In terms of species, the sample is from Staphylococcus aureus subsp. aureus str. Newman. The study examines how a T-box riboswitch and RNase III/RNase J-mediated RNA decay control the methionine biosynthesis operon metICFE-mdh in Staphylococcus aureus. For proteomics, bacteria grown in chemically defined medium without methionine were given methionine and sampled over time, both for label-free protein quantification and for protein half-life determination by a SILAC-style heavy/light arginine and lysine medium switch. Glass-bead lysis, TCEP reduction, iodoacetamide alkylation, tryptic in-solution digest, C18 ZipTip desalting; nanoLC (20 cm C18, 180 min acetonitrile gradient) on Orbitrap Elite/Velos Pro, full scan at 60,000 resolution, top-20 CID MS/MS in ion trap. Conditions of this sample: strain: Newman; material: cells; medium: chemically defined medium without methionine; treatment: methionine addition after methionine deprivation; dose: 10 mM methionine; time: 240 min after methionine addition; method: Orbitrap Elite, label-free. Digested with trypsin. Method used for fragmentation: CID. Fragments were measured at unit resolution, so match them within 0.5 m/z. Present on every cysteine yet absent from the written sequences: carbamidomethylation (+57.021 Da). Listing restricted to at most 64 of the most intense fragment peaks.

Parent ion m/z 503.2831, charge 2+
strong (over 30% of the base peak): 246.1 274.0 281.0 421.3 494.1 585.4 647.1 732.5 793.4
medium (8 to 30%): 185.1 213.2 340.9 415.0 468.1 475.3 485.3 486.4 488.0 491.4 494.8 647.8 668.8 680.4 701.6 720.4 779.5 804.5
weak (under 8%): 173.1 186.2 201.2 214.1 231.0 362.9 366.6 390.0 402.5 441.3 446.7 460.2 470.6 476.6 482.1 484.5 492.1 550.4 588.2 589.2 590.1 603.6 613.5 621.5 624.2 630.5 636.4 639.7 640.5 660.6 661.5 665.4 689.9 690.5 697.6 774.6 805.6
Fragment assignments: 246.1: a2; 274.0: b2 or y2; 421.3: b3; 494.1: precursor-18^2; 585.4: y5; 732.5: y6
Putative peptide: CLFPLTVR (confidence 65%); IVIDFGVDK (confidence 5%)
Observed mass: 1004.552 Da